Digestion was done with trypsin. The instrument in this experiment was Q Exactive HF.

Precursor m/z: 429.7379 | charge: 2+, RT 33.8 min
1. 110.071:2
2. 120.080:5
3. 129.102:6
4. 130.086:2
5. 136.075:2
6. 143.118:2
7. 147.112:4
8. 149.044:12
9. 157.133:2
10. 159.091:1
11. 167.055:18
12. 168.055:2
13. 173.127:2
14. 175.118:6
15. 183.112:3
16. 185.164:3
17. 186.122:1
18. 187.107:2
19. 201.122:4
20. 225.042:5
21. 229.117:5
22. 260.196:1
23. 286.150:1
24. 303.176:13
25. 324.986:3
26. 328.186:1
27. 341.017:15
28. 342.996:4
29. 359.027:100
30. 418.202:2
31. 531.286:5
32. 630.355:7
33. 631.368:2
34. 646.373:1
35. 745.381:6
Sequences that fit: {"LDVLDQR": "confident, 98%"}
Modified residues: none
Formula: C36H63N11O13
Mass error: +0.7 ppm
Matched intensity: 21%
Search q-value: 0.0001
Precursor neutral mass: 857.461 Da
Assignments:
175.118	y(1)
201.122	a(2)
229.117	b(2)
286.150	y(2)-NH3
303.176	y(2)
328.186	b(3)
418.202	y(3)
531.286	y(4)
630.355	y(5)
745.381	y(6)